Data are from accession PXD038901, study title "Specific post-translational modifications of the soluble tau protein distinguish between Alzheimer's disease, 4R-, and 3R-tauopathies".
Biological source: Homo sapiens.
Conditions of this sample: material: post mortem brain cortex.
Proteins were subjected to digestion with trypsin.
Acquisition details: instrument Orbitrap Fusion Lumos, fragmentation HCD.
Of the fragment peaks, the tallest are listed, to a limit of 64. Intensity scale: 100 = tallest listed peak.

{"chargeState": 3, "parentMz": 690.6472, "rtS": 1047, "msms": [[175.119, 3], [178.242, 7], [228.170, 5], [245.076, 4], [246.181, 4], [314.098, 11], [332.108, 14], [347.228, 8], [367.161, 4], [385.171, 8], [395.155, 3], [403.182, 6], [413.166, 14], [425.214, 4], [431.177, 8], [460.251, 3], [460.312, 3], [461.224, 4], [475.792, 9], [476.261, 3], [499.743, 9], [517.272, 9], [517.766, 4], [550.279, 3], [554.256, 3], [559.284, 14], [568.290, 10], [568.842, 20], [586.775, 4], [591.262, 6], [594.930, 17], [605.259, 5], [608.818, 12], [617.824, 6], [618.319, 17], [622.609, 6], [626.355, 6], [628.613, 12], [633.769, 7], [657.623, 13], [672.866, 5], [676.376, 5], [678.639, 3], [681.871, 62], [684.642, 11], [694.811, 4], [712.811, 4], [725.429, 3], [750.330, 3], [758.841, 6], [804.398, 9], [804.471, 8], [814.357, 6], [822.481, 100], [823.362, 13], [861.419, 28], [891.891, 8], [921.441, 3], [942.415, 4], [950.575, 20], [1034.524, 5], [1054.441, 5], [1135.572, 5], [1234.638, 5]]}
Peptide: VSTHEQSESSHGWTGPSTR
Estimated probability: 0.99
Lower-ranked matches: none
Modified residues: none | Intensity explained: 32% | Bond coverage: 14 of 18 | Taxon: Homo sapiens | Observed mass: 2068.920 Da | Peptide ends: one end was not made by the enzyme | Stretches of unproven order: S7-E8, P16-T18
What each peak is:
175.119	y1
460.251	y4
517.272	y5
618.319	y6
804.398	y7
861.419	y8
499.743	y9²⁺
586.775	y11²⁺
694.811	y13²⁺
758.841	y14²⁺
823.362	y15²⁺
891.891	y16²⁺
594.930	y16³⁺
942.415	y17²⁺
628.613	y17³⁺
657.623	y18³⁺
425.214	b4
554.256	b5
605.259	b11²⁺
633.769	b12²⁺
750.330	y14-NH3²⁺
814.357	y15-H2O²⁺
1054.441	b10-H2O
684.642	parent-H2O³⁺